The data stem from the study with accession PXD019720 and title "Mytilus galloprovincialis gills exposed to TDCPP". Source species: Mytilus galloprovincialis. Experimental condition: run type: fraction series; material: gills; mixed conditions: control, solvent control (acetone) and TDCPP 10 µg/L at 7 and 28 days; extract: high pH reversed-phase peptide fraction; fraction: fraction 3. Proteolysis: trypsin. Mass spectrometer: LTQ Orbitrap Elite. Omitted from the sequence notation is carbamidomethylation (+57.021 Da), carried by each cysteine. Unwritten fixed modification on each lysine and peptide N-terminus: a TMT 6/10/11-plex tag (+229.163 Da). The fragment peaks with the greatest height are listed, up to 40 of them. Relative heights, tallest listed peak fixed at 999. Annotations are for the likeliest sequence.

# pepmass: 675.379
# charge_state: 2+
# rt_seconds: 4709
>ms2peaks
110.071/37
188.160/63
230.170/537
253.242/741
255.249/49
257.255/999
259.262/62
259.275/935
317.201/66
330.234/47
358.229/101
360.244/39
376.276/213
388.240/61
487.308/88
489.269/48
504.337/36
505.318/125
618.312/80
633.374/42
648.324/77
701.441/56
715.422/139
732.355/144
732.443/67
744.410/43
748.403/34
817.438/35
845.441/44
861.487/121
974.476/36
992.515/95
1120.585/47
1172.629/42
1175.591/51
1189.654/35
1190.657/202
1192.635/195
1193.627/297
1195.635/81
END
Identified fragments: y1 at 376.276, y2 at 505.318, y4 at 732.443, y5 at 861.487, b1 at 358.229, b2 at 489.269, b3 at 618.312, b4 at 732.355, b5 at 845.441, b6 at 974.476, y2-H2O at 487.308, y4-NH3 at 715.422, a1 at 330.234, a5 at 817.438, cleaved tag at 230.170
Assignment: QMENIEK (99%)
Elemental formula: C52[13C]8H102N12[15N]2O18S
Explained intensity: 29%
Bond coverage: 6 of 6
Order taken from the database: none